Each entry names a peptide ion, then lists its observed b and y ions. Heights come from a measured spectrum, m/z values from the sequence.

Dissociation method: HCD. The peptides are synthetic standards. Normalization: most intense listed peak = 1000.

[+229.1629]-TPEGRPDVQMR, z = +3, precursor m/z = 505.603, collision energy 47
175.119 -> 870 <y1>; 267.147 -> 10 <y4++>; 306.159 -> 160 <y2>; 331.218 -> 1000 <b1>; 373.187 -> 100 <y6++>; 385.722 -> 110 <b5++>; 434.218 -> 120 <y3>; 451.237 -> 30 <y7++>;
479.748 -> 210 <y8++>; 491.761 -> 880 <b7++>; 533.286 -> 870 <y4>; 541.296 -> 80 <b8++>; 544.269 -> 40 <y9++>; 557.313 -> 290 <b3>; 592.796 -> 120 <y10++>; 605.325 -> 70 <b9++>;
614.335 -> 130 <b4>; 648.313 -> 280 <y5>; 670.845 -> 20 <b10++>; 745.366 -> 570 <y6>

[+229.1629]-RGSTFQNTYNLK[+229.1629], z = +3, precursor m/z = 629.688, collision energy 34
316.190 -> 60 <b4++>; 376.276 -> 1000 <y1>; 386.271 -> 120 <b1>; 389.724 -> 120 <b5++>; 453.753 -> 470 <b6++>; 489.360 -> 550 <y2>; 510.775 -> 630 <b7++>; 561.299 -> 160 <b8++>;
603.403 -> 760 <y3>; 628.845 -> 40 <y8++>; 631.372 -> 80 <b4>; 642.830 -> 60 <b9++>; 699.852 -> 110 <b10++>; 766.466 -> 330 <y4>; 778.441 -> 200 <b5>; 867.514 -> 120 <y5>;
906.500 -> 160 <b6>; 981.557 -> 80 <y6>; 1020.542 -> 160 <b7>; 1121.590 -> 50 <b8>; 1511.780 -> 50 <b11>

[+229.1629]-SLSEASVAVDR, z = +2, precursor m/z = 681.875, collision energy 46
175.119 -> 1000 <y1>; 290.146 -> 80 <y2>; 317.202 -> 350 <b1>; 389.214 -> 50 <y3>; 430.286 -> 170 <b2>; 460.251 -> 80 <y4>; 517.318 -> 170 <b3>; 559.320 -> 40 <y5>;
646.361 -> 400 <b4>; 717.398 -> 400 <b5>; 804.430 -> 310 <b6>; 846.432 -> 20 <y8>; 903.498 -> 40 <b7>; 933.464 -> 50 <y9>; 974.536 -> 30 <b8>; 1046.548 -> 20 <y10>

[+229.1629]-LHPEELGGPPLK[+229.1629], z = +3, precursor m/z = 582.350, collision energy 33
293.710 -> 308 <y3++>; 342.236 -> 718 <y4++>; 343.254 -> 77 <b1>; 353.708 -> 359 <b4++>; 376.276 -> 718 <y1>; 418.229 -> 769 <b5++>; 474.771 -> 179 <b6++>; 480.313 -> 692 <b2>;
489.360 -> 359 <y2>; 503.282 -> 231 <b7++>; 531.793 -> 256 <b8++>; 580.319 -> 256 <b9++>; 586.413 -> 1000 <y3>; 683.465 -> 410 <y4>; 706.409 -> 51 <b4>; 740.487 -> 179 <y5>;
797.508 -> 359 <y6>; 835.451 -> 231 <b5>; 910.592 -> 51 <y7>; 948.535 -> 51 <b6>; 1005.557 -> 154 <b7>; 1062.578 -> 231 <b8>

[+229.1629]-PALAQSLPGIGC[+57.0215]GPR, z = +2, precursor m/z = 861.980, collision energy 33
175.119 -> 130 <y1>; 272.172 -> 80 <y2>; 327.223 -> 40 <b1>; 329.193 -> 110 <y3>; 398.260 -> 910 <b2>; 489.224 -> 40 <y4>; 511.344 -> 940 <b3>; 546.245 -> 200 <y5>;
582.381 -> 590 <b4>; 659.329 -> 30 <y6>; 710.440 -> 420 <b5>; 716.351 -> 60 <y7>; 797.472 -> 520 <b6>; 813.404 -> 1000 <y8>; 910.556 -> 630 <b7>; 926.488 -> 230 <y9>;
1013.520 -> 360 <y10>; 1064.630 -> 80 <b9>; 1141.578 -> 300 <y11>; 1177.714 -> 90 <b10>; 1212.615 -> 530 <y12>; 1234.736 -> 20 <b11>; 1325.699 -> 200 <y13>; 1396.737 -> 100 <y14>;
1451.788 -> 30 <b13>; 1548.841 -> 40 <b14>

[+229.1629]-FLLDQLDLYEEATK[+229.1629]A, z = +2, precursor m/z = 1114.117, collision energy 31
377.239 -> 571 <b1>; 447.313 -> 286 <y2>; 490.323 -> 571 <b2>; 548.361 -> 286 <y3>; 603.407 -> 357 <b3>; 619.398 -> 286 <y4>; 718.434 -> 1000 <b4>; 748.440 -> 214 <y5>;
846.492 -> 214 <b5>; 877.483 -> 214 <y6>; 959.576 -> 143 <b6>; 1040.546 -> 214 <y7>; 1069.593 -> 143 <b14++>; 1074.603 -> 357 <b7>; 1153.630 -> 214 <y8>; 1187.687 -> 143 <b8>;
1268.657 -> 143 <y9>; 1509.800 -> 71 <y11>

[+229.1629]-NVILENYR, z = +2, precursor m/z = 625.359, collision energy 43
175.119 -> 750 <y1>; 338.182 -> 130 <y2>; 344.213 -> 720 <b1>; 443.282 -> 970 <b2>; 452.225 -> 420 <y3>; 556.366 -> 1000 <b3>; 581.268 -> 110 <y4>; 669.450 -> 390 <b4>;
694.352 -> 190 <y5>; 798.492 -> 330 <b5>; 807.436 -> 180 <y6>; 906.504 -> 160 <y7>; 912.535 -> 90 <b6>

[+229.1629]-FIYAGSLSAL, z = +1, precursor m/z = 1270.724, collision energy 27
377.239 -> 400 <b1>; 490.323 -> 830 <b2>; 547.309 -> 10 <y6>; 618.346 -> 30 <y7>; 653.386 -> 870 <b3>; 724.423 -> 1000 <b4>; 781.445 -> 460 <b5>; 868.477 -> 810 <b6>;
894.493 -> 40 <y9>; 981.561 -> 880 <b7>; 1068.593 -> 790 <b8>; 1139.630 -> 540 <b9>

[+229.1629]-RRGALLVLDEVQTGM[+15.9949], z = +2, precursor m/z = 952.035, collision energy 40
166.053 -> 160 <y1>; 223.075 -> 110 <y2>; 324.122 -> 40 <y3>; 386.271 -> 50 <b1>; 498.337 -> 130 <b7++>; 542.372 -> 30 <b2>; 554.879 -> 100 <b8++>; 612.393 -> 1000 <b9++>;
676.914 -> 240 <b10++>; 726.448 -> 80 <b11++>; 790.478 -> 60 <b12++>; 896.599 -> 10 <b6>; 995.668 -> 20 <b7>; 1223.779 -> 20 <b9>; 1451.890 -> 10 <b11>